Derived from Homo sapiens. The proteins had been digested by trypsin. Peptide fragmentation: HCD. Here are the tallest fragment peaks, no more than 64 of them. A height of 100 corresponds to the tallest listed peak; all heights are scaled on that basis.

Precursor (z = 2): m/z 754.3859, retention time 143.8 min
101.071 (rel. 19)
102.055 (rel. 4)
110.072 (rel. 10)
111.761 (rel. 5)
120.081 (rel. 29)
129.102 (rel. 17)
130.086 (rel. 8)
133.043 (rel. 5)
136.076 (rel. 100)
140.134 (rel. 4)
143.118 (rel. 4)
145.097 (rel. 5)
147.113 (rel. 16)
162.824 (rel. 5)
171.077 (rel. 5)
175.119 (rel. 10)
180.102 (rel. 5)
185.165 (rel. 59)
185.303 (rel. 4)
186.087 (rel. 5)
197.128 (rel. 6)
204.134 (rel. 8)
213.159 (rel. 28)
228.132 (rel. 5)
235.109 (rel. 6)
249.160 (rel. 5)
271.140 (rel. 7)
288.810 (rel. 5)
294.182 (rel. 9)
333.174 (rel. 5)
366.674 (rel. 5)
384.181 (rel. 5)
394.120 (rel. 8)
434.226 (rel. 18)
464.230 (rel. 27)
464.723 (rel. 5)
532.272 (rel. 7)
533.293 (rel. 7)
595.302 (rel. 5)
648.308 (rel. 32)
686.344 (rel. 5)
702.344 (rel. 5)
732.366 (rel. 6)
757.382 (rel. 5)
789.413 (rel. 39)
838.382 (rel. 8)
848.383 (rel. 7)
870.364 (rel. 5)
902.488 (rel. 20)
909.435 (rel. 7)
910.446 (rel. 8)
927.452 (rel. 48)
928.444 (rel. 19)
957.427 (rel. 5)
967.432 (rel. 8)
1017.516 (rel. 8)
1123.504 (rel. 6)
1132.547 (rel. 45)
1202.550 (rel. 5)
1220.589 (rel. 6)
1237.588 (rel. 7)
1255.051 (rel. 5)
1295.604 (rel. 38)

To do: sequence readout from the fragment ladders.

The precursor ion at m/z 754.3859 carries charge 2+, so its neutral mass is 1506.757 Da.

y-ion ladder, read starting at the C-terminus, from H2O plus a proton (19.018):
y1 147.113: +128.095 = K
y2 204.134: +57.021 = G
y3 333.174: +129.040 = E
y4 434.226: +101.052 = T
y5 533.293: +99.067 = V
y? 789.413: +256.120 = tentatively Q + Q
y? 902.488: +113.075 = L/I
y? 1017.516: +115.028 = D
y? 1132.547: +115.031 = tentatively D
y? 1295.604: +163.057 = Y
The gap from the last y ion to the whole peptide (MH+) is 212.16, which corresponds to tentatively L/I + V, order unknown

Sequence with mass gaps: <gap 212.16>Y<gap 115.031>DL<gap 256.120>VTEGK. L = Leu or Ile.

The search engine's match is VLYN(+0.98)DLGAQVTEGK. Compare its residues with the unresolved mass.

VL weighs 212.152, for the gap of 212.16.
N(+0.98) weighs 115.027, for the gap of 115.031.
GAQ weighs 256.117, for the gap of 256.120.
Peptide mass: 1506.757 Da (calculated).

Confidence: 0.99
Ion assignments: 147.11 is y1, 204.13 is y2, 333.17 is y3, 434.23 is y4, 533.29 is y5, 789.41 is y8, 902.49 is y9, 1017.52 is y10, 1132.55 is y11, 1295.60 is y12, 648.31 is y12++, 213.16 is b2, 129.10 is y1-H2O, 130.09 is y1-NH3, 702.34 is b6-NH3, 185.17 is a2, 228.13 is internal QV, 101.07 is imm(Q), 102.06 is imm(E), 136.08 is imm(Y)